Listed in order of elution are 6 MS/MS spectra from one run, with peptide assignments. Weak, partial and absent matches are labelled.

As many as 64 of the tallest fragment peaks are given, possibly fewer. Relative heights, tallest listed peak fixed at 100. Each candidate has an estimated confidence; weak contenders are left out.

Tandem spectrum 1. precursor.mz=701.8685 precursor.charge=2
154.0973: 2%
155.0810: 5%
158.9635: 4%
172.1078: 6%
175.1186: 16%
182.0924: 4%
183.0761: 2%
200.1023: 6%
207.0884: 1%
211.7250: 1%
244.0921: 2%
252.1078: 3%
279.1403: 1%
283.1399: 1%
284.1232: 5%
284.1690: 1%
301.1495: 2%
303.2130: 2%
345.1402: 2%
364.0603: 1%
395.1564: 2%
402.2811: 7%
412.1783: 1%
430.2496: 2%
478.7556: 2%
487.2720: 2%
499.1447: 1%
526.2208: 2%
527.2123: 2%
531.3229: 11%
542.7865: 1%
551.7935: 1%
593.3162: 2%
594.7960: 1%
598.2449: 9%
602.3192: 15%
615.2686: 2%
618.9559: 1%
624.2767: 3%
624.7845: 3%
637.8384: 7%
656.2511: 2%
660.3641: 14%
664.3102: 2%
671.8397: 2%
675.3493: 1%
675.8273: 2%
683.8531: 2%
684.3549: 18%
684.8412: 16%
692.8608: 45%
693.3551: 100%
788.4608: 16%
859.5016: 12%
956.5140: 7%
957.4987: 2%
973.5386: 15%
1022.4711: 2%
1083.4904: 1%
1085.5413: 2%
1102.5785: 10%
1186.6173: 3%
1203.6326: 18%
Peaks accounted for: y1+ +R (175.12); y2+ +K (303.21); y3+ +V (402.28); y4+ +E (531.32); y5+ +E (660.36); y6+ +K (788.46); y7+ +A (859.50); y7++ (430.25); y8+ +N (973.54); y8++ (487.27); y9+ +E (1102.58); y9++ (551.79); y10+ +T (1203.63); y10++ (602.32); y11++ +A (637.84); b2+ +QA (200.10); b3+ +T (301.15); b6+ +ENA (615.27); y8-NH3+ (956.51); y8-NH3++ (478.76); y9-H2O++ (542.79); y10-H2O++ (593.32); b2-H2O+ (182.09); b2-NH3+ (183.08); b3-H2O+ (283.14); b3-NH3+ (284.12); b4-H2O+ (412.18); b5-H2O+ (526.22); b5-NH3+ (527.21); b6-NH3+ (598.24); b10-NH3+ (1083.49); a2+ (172.11); parent-H2O++ (692.86); parent-NH3++ (693.36); int. EN (244.09); int. TEN (345.14)
What it could be:
  QATENAKEEVKR | 99%
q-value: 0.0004

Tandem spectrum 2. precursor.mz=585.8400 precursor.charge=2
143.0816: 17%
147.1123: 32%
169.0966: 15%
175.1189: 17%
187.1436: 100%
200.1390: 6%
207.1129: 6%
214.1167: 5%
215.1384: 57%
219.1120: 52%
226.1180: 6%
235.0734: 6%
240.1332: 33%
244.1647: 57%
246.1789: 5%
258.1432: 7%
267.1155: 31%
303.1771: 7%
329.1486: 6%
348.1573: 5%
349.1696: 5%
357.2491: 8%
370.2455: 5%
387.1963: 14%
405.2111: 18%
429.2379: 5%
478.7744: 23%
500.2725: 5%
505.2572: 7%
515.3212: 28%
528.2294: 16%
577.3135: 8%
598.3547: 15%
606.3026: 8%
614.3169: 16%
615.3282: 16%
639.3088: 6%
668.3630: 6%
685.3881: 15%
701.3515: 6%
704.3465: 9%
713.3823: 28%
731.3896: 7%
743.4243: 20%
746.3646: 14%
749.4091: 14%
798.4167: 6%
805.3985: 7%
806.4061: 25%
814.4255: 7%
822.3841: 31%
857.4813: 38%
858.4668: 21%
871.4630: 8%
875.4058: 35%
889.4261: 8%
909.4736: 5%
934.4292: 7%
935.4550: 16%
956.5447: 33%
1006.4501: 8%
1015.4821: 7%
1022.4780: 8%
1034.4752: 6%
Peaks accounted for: y1+ +K (147.11); y2+ +P (244.16); y3+ +L (357.25); y5+ +EE (615.33); y6+ +K (743.42); y7+ +N (857.48); y7++ (429.24); y8+ +V (956.54); y8++ (478.77); b2+ +TL (215.14); b6+ (685.39); b7+ +E (814.43); b6-NH3+ (668.36); a2+ (187.14); int. KEEL (500.27)
What it could be:
  TLVNKEELPK | 99%
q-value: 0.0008
Protein: Polymerase delta-interacting protein 3 (Poldip3, A6HT84)

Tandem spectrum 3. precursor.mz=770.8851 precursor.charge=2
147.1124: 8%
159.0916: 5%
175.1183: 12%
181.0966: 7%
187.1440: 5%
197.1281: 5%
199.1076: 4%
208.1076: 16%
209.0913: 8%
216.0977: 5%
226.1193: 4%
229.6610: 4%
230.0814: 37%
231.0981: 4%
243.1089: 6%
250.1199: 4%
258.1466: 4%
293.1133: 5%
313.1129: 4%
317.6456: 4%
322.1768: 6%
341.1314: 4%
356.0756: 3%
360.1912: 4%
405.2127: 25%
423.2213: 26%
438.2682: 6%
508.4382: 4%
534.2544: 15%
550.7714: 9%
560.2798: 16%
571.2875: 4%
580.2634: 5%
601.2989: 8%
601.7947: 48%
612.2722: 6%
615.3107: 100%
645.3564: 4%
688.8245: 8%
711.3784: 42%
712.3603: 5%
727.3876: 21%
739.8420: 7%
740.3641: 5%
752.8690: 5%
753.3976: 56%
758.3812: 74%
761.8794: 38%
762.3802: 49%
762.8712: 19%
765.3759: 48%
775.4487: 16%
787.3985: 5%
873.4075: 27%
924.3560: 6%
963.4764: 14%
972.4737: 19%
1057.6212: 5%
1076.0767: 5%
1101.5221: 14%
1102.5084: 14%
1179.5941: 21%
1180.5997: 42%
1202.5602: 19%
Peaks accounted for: y1+ +K (147.11); y3+ +FE (423.22); y4+ +H (560.28); y6+ +PT (758.38); y7+ +D (873.41); y8+ +V (972.47); y9+ +E (1101.52); y10+ +T (1202.56); y10++ (601.79); b2+ +QP (226.12); y2-H2O+ (258.15); y3-H2O+ (405.21); y6-H2O+ (740.36); b2-H2O+ (208.11); b2-NH3+ (209.09); b3-NH3+ (322.18); b7-H2O+ (765.38); b9-H2O+ (963.48); b10-H2O++ (550.77); b12-H2O++ (688.82); parent-H2O++ (761.88); parent-NH3++ (762.38); int. PT-H2O (181.10); int. PT (199.11); int. TE (231.10); int. PTHFE (612.27)
What it could be:
  QPITEVDPTHFEK | 99%
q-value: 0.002
Protein: Tyrosine-protein kinase (Jak1, A6JRN2)

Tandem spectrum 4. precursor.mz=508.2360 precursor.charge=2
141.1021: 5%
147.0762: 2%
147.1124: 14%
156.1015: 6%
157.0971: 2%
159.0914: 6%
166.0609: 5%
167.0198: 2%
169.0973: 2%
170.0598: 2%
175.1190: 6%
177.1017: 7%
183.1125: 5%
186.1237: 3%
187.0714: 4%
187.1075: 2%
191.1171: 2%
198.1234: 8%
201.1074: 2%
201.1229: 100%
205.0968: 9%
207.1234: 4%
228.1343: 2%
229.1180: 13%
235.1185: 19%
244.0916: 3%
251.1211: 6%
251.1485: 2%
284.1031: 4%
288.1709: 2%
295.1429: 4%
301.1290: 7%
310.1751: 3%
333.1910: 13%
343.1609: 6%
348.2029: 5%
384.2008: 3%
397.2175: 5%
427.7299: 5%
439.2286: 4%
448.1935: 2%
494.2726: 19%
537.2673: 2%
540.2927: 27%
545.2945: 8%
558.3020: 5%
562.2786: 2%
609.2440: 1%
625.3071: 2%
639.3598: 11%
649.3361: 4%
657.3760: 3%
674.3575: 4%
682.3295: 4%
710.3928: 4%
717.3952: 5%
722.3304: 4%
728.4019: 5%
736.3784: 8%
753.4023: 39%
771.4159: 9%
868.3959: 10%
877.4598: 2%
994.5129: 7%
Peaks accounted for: y1+ +Q (147.08); y3+ +HL (397.22); y4+ +P (494.27); y5+ +M (625.31); y6+ +G (682.33); y8+ +GE (868.40); b2+ +FG (205.10); a2+ (177.10)
What it could be:
  FGEGMPHLQ | 90%
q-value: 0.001
Protein: Protein deacetylase HDAC6 (Hdac6, A0A8I6GM68)

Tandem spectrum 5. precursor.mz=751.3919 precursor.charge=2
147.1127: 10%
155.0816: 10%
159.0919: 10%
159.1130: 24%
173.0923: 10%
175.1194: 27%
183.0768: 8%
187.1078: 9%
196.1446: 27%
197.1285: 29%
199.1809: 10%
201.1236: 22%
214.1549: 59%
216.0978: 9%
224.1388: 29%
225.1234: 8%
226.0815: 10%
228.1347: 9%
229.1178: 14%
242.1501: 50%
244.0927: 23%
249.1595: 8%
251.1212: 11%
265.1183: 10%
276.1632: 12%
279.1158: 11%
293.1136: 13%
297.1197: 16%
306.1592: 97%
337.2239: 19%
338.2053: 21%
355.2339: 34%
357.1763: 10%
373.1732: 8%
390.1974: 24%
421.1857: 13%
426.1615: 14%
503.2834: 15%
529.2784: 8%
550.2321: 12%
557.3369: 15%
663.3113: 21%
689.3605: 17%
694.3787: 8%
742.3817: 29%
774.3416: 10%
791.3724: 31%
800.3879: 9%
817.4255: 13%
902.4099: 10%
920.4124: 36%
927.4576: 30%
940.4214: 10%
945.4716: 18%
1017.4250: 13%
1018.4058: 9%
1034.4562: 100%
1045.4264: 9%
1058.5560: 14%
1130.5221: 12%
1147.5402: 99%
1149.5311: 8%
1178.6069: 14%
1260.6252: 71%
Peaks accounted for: y1+ +R (175.12); y2+ +M (306.16); y3+ +D (421.19); y4+ +E (550.23); y5+ +L (663.31); y6+ +Q (791.37); y7+ +E (920.41); y8+ +N (1034.46); y9+ +L (1147.54); y10+ +I (1260.63); b2+ +QL (242.15); b3+ +I (355.23); y6-NH3+ (774.34); y7-H2O+ (902.41); y8-NH3+ (1017.43); y9-NH3+ (1130.52); b2-H2O+ (224.14); b2-NH3+ (225.12); b3-H2O+ (337.22); b3-NH3+ (338.21); b6-NH3+ (694.38); b10-H2O+ (1178.61); a2+ (214.15); parent-H2O++ (742.38); int. NE-CO (216.10); int. NE-H2O (226.08); int. LN (228.13); int. NE (244.09); int. LNE (357.18)
What it could be:
  QLILNEQLEDMR | 90%
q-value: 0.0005
Probably co-isolated: EANELQQWINEK (2+), giving y1+ (147.11); y3+ (390.20); y4+ (503.28); y5+ (689.36); y6+ (817.43); y8+ (1058.56)

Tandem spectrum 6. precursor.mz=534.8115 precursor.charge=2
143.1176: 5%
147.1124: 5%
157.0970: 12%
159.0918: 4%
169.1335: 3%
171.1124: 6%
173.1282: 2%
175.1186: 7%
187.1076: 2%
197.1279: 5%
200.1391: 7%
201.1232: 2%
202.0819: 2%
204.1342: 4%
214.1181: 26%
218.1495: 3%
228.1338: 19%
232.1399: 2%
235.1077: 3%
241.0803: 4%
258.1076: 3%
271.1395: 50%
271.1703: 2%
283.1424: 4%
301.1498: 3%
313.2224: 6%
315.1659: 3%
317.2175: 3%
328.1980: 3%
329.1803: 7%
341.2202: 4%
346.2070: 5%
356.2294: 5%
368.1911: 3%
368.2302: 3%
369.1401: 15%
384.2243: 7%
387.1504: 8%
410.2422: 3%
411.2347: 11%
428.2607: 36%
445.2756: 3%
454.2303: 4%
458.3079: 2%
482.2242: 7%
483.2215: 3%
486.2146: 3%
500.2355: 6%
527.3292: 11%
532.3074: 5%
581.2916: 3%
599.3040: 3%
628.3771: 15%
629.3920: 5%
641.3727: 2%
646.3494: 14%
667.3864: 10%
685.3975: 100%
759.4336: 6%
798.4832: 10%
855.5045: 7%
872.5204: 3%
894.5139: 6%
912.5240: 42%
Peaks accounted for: y1+ +R (175.12); y6+ (685.40); y7+ +I (798.48); y8+ +G (855.50); y8++ (428.26); b2+ +VN (214.12); b3+ +G (271.14); b4+ +I (384.22); b9+ (894.51); y6-H2O+ (667.39); a4+ (356.23); int. GI-CO (143.12); int. GI (171.11)
What it could be:
  VNGIQLTAPR | 75%

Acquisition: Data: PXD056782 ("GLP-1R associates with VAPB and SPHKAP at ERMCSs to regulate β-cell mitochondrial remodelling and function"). The specimen is from Rattus norvegicus. Proteins were cut into peptides with trypsin. These are HCD spectra acquired on Q Exactive.